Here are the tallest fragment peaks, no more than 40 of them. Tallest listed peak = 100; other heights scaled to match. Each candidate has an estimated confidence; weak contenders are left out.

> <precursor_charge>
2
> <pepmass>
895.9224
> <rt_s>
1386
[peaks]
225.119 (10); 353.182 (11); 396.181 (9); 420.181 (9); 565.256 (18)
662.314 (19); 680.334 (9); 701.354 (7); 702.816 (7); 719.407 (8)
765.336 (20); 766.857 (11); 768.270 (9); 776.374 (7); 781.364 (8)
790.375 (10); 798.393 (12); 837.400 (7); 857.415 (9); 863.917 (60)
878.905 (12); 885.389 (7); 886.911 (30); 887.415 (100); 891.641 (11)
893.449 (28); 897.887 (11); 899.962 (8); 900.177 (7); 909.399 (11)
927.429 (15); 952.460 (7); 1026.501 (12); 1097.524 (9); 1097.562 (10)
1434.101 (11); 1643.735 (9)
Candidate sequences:
* ELQYQQHVAEM[+15.9949]EAAK, 0.90
Modified residues: oxidation on M11
Molecular formula: C76H119N21O27S
Calculated mass: 1789.8305 Da
Explained intensity: 56%
Cleavages seen: 6 of 14
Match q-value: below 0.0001
Order taken from the database: E1-Q5, M11-K15
Annotation: y5+ (565.256), y7+ (765.336), b5+ (662.314), b6+ (790.375), b7+ (927.429), b8+ (1026.501), b9+ (1097.524), b2-H2O+ (225.119), b3-H2O+ (353.182), precursor-CH4SO++ (863.917), precursor-H2O++ (886.911), precursor-NH3++ (887.415)

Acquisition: organism=Arabidopsis thaliana. Sample conditions: extract: IgG bead affinity purification, in-gel tryptic digest. Enzyme used for proteolysis: trypsin. Run on maXis.